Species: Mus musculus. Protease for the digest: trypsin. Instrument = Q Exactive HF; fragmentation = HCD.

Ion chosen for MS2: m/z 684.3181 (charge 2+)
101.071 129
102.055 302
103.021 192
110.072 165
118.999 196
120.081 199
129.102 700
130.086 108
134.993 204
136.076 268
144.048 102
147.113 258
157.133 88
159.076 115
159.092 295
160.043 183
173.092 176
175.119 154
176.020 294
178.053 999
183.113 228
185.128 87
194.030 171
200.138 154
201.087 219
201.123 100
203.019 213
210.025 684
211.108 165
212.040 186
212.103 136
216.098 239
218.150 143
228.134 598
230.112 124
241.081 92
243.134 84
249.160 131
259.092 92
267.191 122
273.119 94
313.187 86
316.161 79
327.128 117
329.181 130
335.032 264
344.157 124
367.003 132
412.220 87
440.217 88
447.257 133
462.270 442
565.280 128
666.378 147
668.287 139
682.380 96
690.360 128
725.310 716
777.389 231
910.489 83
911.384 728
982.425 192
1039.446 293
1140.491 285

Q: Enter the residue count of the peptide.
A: A total of 13 residues.

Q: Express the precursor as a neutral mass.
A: 1366.622 Da, found by subtracting 1.00728 from the m/z and multiplying the difference by 2.

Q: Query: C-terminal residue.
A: The residue is lysine (K).

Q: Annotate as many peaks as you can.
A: [(147.113, "y1"), (218.150, "y2"), (462.270, "y4"), (565.280, "y5"), (668.287, "y6"), (725.310, "y7"), (911.384, "y8"), (982.425, "y9"), (1039.446, "y10"), (1140.491, "y11"), (228.134, "b2"), (329.181, "b3"), (129.102, "y1-H2O"), (130.086, "y1-NH3"), (201.123, "y2-NH3"), (211.108, "b2-NH3"), (440.217, "b5-NH3"), (200.138, "a2"), (212.103, "TGA-H2O internal"), (230.112, "TGA internal"), (273.119, "NTG internal"), (344.157, "NTGA internal"), (120.081, "immonium F"), (159.092, "immonium W")]

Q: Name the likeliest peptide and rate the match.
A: LNTGAWGCCPFAK - almost certain, 99%

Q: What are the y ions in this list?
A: y1, y2, y4, y5, y6, y7, y8, y9, y10 and y11.